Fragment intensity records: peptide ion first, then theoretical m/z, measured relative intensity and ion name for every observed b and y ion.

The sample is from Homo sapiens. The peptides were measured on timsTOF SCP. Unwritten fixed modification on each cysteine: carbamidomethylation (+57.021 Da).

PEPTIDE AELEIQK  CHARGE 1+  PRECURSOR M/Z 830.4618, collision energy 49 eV
443.2137 = 100% = b4
517.2980 = 56% = y4
275.1714 = 53% = y2
388.2554 = 53% = y3
556.2977 = 50% = b5
759.4247 = 42% = y6
630.3821 = 37% = y5
314.1711 = 34% = b3
684.3563 = 28% = b6

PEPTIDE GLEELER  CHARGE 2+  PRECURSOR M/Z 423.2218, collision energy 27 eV
675.3308 = 100% = y5
546.2882 = 75% = y4
304.1616 = 56% = y2
417.2456 = 42% = y3
429.1980 = 25% = b4
300.1554 = 21% = b3
788.4149 = 14% = y6

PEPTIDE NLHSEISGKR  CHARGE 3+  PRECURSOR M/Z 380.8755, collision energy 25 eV
776.4261 = 100% = y7
457.2462 = 88% = y8++
447.2674 = 85% = y4
513.7881 = 83% = y9++
689.3940 = 81% = y6
365.1932 = 75% = b3
360.2354 = 71% = y3
560.3515 = 63% = y5
581.2678 = 59% = b5
452.2252 = 57% = b4
303.2139 = 56% = y2
694.3519 = 19% = b6
280.6794 = 10% = y5++

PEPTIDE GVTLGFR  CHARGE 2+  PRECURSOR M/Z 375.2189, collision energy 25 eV
593.3406 = 100% = y5
379.2088 = 60% = y3
492.2929 = 60% = y4
575.3188 = 14% = b6
322.1874 = 13% = y2

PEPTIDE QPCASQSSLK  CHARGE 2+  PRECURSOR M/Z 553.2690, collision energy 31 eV
720.3887 = 100% = y7
562.3195 = 95% = y5
880.4193 = 91% = y8
959.4251 = 84% = b9
977.4720 = 71% = y9
347.2289 = 63% = y3
649.3515 = 56% = y6

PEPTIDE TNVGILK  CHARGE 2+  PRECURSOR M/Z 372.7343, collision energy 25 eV
430.3024 = 100% = y4
529.3708 = 67% = y5
216.0979 = 58% = b2
643.4138 = 57% = y6
260.1969 = 51% = y2
372.1878 = 46% = b4
373.2809 = 42% = y3

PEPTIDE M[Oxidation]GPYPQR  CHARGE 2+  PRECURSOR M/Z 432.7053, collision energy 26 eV
660.3464 = 100% = y5
303.1775 = 65% = y2
302.1169 = 48% = b3
205.0641 = 46% = b2
400.2303 = 43% = y3
563.2936 = 40% = y4
717.3679 = 36% = y6

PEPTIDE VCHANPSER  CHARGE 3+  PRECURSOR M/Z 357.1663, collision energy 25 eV
391.1936 = 100% = y3
405.6963 = 88% = y7++
468.2024 = 83% = b4
673.3264 = 78% = y6
582.2453 = 77% = b5
488.2463 = 73% = y4
304.1616 = 71% = y2
602.2892 = 65% = y5

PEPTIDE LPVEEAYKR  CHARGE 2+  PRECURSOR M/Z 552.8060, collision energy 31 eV
795.3995 = 100% = y6
666.3569 = 76% = y5
537.3143 = 72% = y4
211.1441 = 70% = b2
894.4680 = 50% = y7
568.2977 = 48% = b5
439.2551 = 45% = b4
466.2773 = 40% = y3
310.2125 = 39% = b3
639.3348 = 29% = b6
991.5208 = 28% = y8

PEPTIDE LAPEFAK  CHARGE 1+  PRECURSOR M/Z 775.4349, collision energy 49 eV
591.3137 = 100% = y5
558.2922 = 34% = b5
662.3508 = 24% = y6
411.2238 = 22% = b4
365.2183 = 20% = y3
629.3293 = 19% = b6
494.2609 = 18% = y4

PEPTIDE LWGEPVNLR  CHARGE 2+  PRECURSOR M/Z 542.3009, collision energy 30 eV
598.3671 = 100% = y5
784.4312 = 65% = y7
727.4097 = 45% = y6
300.1707 = 41% = b2
501.3144 = 35% = y4
970.5105 = 26% = y8
583.2875 = 22% = b5
402.2459 = 21% = y3
357.1921 = 20% = b3